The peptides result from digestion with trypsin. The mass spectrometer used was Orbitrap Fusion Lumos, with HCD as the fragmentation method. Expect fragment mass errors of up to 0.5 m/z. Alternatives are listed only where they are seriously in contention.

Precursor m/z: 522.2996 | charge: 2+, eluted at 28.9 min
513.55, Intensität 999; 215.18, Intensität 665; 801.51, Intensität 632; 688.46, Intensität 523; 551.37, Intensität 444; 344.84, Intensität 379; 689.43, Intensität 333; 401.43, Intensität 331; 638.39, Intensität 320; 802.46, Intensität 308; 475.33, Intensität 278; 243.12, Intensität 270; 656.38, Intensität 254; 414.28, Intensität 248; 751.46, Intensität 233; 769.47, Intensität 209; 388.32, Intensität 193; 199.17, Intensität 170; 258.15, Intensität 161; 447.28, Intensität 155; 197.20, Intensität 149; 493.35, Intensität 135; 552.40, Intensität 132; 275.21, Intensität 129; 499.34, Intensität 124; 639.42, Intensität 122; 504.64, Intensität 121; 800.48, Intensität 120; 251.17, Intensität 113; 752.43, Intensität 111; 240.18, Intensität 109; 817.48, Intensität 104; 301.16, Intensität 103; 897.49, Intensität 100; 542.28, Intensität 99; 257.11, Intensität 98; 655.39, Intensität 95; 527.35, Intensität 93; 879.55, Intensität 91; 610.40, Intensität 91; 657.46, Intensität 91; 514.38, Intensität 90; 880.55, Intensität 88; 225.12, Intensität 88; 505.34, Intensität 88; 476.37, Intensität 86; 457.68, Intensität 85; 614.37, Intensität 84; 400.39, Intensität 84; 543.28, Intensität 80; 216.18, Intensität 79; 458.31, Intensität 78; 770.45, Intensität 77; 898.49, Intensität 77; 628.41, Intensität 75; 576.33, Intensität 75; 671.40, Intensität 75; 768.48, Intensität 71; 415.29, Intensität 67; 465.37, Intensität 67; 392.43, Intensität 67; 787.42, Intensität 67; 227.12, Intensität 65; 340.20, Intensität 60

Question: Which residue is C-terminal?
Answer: Lysine [K].

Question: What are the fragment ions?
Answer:
y2+ 275.21
y3+ 388.32
y4+ 551.37
y5+ 688.46
y5++ 344.84
y6+ 801.51
y6++ 401.43
b2+ 243.12
b4+ 493.35
b5+ 656.38
b6+ 769.47
b7+ 897.49
y2-H2O+ 257.11
y2-NH3+ 258.15
y5-NH3+ 671.40
b2-H2O+ 225.12
b4-H2O+ 475.33
b5-H2O+ 638.39
b6-H2O+ 751.46
b7-H2O+ 879.55
a2+ 215.18
a4+ 465.37
a5+ 628.41
precursor-H2O++ 513.55
b4-H2O+ M+1 476.37
y4+ M+1 552.40
b5-H2O+ M+1 639.42
b5+ M+1 657.46
b6-H2O+ M+1 752.43
b6+ M+1 770.45
y6+ M+1 802.46

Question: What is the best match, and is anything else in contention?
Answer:
1. EILHYLQK - firm